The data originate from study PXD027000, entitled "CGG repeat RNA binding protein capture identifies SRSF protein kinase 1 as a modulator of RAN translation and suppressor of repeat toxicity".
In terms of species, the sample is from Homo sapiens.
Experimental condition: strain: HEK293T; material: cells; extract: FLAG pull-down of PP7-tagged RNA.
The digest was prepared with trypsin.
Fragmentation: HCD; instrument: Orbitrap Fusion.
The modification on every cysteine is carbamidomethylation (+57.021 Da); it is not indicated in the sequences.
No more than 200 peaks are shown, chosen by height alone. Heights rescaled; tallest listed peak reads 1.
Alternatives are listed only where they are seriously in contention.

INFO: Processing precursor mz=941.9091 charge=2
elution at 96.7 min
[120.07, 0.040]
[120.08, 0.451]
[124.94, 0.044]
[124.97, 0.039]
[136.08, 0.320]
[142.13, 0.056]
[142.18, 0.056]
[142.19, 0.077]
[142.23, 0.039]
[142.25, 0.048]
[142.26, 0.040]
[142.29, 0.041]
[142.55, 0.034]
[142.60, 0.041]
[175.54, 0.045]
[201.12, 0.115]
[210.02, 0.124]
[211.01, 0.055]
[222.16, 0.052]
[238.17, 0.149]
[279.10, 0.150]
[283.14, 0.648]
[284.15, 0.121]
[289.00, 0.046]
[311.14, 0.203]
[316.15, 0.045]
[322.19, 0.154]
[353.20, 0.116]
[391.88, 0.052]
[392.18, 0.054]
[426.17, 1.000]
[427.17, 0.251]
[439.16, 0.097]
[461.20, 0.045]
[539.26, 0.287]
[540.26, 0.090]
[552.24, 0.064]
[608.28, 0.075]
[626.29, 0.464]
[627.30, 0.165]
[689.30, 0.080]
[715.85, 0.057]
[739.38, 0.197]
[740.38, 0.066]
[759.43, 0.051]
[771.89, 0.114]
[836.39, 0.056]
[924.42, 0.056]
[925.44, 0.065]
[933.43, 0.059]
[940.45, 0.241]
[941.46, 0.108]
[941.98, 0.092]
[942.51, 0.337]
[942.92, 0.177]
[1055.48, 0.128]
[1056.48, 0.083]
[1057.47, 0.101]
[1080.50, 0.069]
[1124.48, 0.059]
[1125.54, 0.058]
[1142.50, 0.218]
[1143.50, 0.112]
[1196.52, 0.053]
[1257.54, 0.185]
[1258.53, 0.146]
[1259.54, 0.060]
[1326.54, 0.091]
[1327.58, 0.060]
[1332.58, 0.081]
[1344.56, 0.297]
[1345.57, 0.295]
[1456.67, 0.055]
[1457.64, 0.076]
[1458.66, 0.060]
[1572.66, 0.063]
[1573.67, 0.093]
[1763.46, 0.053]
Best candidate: FYDLSDSDSNLSGEDSK[Label:2H(4)] - 99%
Mods: a SILAC label on K17
Calculated mass: 1881.8054 Da
Precursor mass error: -0.9 ppm
Bond coverage: 11 of 16
Protein match: ESF1 homolog (ESF1, Q9H501)
Location: 71-87
Measured neutral mass: 1881.804 Da
Ions assigned: 120.08 immonium F | 136.08 immonium Y | 201.12 int LS | 238.17 y2 | 279.10 int YD | 283.14 a2 | 284.15 a2 13C | 311.14 b2 | 316.15 int DLS | 353.20 y3 | 392.18 int YDL | 426.17 b3 | 427.17 b3 13C | 539.26 b4 | 540.26 b4 13C | 608.28 b5-H2O | 626.29 b5 | 627.30 b5 13C | 739.38 y7 | 740.38 y7 13C | 836.39 y8-NH3 | 1055.48 y10 | 1056.48 y10 13C | 1124.48 y11-H2O | 1142.50 y11 | 1143.50 y11 13C | 1257.54 b11 | 1258.53 b11 13C | 1259.54 b11 13C2 | 1326.54 b12-H2O | 1344.56 b12 | 1345.57 b12 13C | 1457.64 y14 | 1458.66 y14 13C | 1572.66 y15 | 1573.67 y15 13C